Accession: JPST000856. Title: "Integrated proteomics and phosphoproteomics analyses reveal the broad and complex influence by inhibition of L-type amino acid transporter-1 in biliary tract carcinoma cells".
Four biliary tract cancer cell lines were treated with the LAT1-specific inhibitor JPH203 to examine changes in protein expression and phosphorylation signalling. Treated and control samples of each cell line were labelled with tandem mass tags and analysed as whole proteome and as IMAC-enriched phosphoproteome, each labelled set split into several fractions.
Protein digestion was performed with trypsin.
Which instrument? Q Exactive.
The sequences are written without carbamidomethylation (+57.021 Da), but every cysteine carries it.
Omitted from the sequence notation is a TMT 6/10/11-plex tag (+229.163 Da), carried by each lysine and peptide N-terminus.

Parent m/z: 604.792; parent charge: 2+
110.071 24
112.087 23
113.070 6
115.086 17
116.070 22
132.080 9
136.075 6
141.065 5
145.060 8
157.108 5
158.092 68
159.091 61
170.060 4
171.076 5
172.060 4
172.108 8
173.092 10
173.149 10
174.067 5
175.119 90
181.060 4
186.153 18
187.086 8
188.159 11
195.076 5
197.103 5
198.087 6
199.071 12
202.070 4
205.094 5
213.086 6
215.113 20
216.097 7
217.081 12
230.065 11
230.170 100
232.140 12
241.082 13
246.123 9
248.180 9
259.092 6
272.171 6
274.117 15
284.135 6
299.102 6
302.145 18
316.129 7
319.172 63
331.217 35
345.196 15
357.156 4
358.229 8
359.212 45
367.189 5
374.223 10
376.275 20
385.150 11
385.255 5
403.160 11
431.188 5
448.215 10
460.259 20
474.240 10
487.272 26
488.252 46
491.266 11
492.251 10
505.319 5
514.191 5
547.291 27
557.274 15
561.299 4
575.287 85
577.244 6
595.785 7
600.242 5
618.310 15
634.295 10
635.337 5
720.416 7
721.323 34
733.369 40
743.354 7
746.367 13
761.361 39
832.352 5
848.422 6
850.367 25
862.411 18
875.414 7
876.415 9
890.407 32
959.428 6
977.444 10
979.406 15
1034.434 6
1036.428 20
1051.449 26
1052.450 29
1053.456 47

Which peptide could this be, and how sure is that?
EESWESGR (0.99)

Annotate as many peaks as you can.
intact tag 230.17
y1 175.12
b3 575.29
y1-17 158.09
y3 319.17
immonium W 159.09
b2 488.25
b1 359.21
a4 733.37
b4 761.36
a1 331.22
y6 721.32
b5 890.41
a3 547.29
y7 850.37
immonium R-17 112.09
a2 460.26
y2-17 215.11
y3-17 302.15
a5 862.41
internal SW 274.12
b3-18 557.27
internal ES-18 199.07
y2 232.14
internal ES 217.08
internal ESW-18 385.15
internal ESW 403.16
b6 977.44
y4 448.22
y5 634.30
internal SW-28 246.12
internal SG 145.06
internal WE 316.13
precursor-18^2+ 595.79
b4-18 743.35
y4-17^2+ 216.10
b6-18 959.43
y4-17 431.19
y7-18 832.35
y1-18 157.11

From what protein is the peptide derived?
Putative RNA-binding protein Luc7-like 1 (LUC7L, Q9NQ29), residues 334 to 341.

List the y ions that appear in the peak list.
y1, y2, y3, y4, y5, y6 and y7.

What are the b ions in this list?
b1, b2, b3, b4, b5 and b6.

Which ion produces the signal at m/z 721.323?
The identity of the m/z 721.323 peak is y6: the last 6 residues (SWESGR), charge 1+.